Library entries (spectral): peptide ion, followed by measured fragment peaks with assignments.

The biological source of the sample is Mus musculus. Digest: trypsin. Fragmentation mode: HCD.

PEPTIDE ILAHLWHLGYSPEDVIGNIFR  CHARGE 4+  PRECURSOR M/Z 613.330
159.091: 296 imm(W)
175.119: 800 y1
178.227: 2032
187.107: 204
187.144: 268
199.180: 319 a2
227.175: 285 b2
239.095: 490
282.180: 202
285.155: 574 int IGN
322.187: 768 y2
342.130: 2369 int PED
355.070: 831
356.071: 1174
357.068: 1545
360.213: 793 y6^2
429.161: 611 int SPED
430.144: 314
435.272: 863 b4
441.198: 199 int PEDV
497.236: 701
528.229: 214
548.356: 699 b5
549.314: 1604 y4
589.309: 247 y5-NH3
591.704: 660
596.303: 514
602.836: 212 b10^2
603.837: 217
604.712: 270
606.335: 10000 y5
616.954: 224
637.345: 1335 b11-H2O^2
646.354: 2258 b11^2
668.311: 189
668.808: 285
702.392: 188 y6-NH3
703.333: 240
703.830: 726
717.846: 304
719.419: 4175 y6
752.869: 295
759.399: 827 b13^2
759.900: 864 b13^2+i
760.881: 289
807.906: 450 b14-H2O^2
815.431: 193
816.912: 8057 b14^2
831.495: 605
852.448: 539
866.444: 981 b15^2
866.946: 1215 b15^2+i
871.493: 223 b7
899.388: 220
933.516: 237 y8
984.581: 738 b8
1000.469: 271
1086.474: 204
1113.534: 211
1204.666: 638 b10
1273.685: 440 b11-H2O
1274.692: 745
1291.700: 607 b11
1407.645: 228
ID confidence: 0.99

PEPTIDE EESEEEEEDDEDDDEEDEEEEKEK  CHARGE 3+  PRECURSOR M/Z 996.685
178.225: 4754
189.087: 2125 int ES-CO
195.077: 1553
199.071: 3776 int ES-H2O
213.087: 1911
217.082: 6103 int ES
231.098: 7294 a2
240.134: 1636
241.082: 9108 b2-H2O
245.077: 2836 int ED
258.145: 1801 y2-H2O
259.092: 10000 b2
276.155: 1981 y2
310.105: 2439
328.114: 5427 b3-H2O
342.094: 1659 int EDD-H2O
346.125: 4120 b3
356.109: 1821 int EED-H2O
360.105: 3445 int EDD
370.125: 2700 int EEE-H2O
374.119: 1773 int EED
388.136: 2146 int EEE
404.250: 3042 y3
411.152: 880
439.146: 4539
457.159: 2298 b4-H2O
471.138: 2041
475.133: 1328 int DDED
475.168: 1544 b4
489.148: 1470 int EEDD
533.292: 2748 y4
568.190: 937
600.180: 1300
662.340: 2517 y5
738.378: 2523
791.377: 3015 y6
819.818: 1609 y13^2
868.411: 2567
875.329: 1465 y14-H2O^2
884.332: 1596 y14^2
902.408: 1320 y7-H2O
920.418: 3438 y7
941.848: 1721 y15^2
978.491: 1905
999.358: 3536 y16^2
1035.448: 6245 y8
1054.873: 2646 y17-H2O^2
1063.888: 2360 y17^2
1119.401: 1378 y18-H2O^2
1128.410: 2365 y18^2
1164.487: 4162 y9
1183.917: 3201 y19-H2O^2
1192.928: 2467 y19^2
1248.447: 2191 y20-H2O^2
1257.449: 1892 y20^2
1275.521: 918 y10-H2O
1293.532: 3503 y10
1365.501: 1516 y22^2
1408.562: 4204 y11
1523.574: 3799 y12
1524.597: 1903
1638.619: 4439 y13
1767.667: 2110 y14
1882.693: 851 y15
ID confidence: 0.99

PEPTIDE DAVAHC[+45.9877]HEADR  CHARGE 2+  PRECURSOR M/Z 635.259
147.112: 929
158.964: 303
159.076: 422 a2
175.119: 2873 y1
178.227: 2766
181.108: 314 int AH-CO
187.071: 2196 b2
209.102: 727 int AH
226.154: 287
234.144: 811
241.118: 434
244.165: 1713
258.144: 407 a3
286.139: 3375 b3
287.062: 348 int HC[+45.9877]
301.187: 3676
311.145: 314
337.185: 1105
357.176: 862 b4
361.181: 1090 y3
378.177: 349
391.199: 826
392.165: 1126
408.222: 682
457.173: 7153 y7^2
466.238: 1212 a5
467.296: 353
488.256: 726
490.223: 1045 y4
492.692: 5338 y8^2
494.236: 1385 b5
521.271: 295
542.226: 2280 y9^2
544.297: 312
548.244: 367
563.290: 823
571.258: 818
571.320: 10000
577.745: 2206 y10^2
590.264: 349
603.258: 1781
607.233: 534
607.390: 1352
613.802: 294
617.256: 320
617.307: 1472
620.308: 298
626.250: 955 precursor-H2O^2
626.316: 840
626.747: 1484 precursor-NH3^2
626.811: 1264
627.283: 2917 y5
643.228: 916 b6
739.223: 319
776.203: 332
776.281: 7537 y6
913.339: 5384 y7
941.494: 304
984.376: 5421 y8
1017.500: 316
1018.503: 671
1036.499: 359
1083.442: 385 y9
1095.390: 1124 b10
ID confidence: 0.99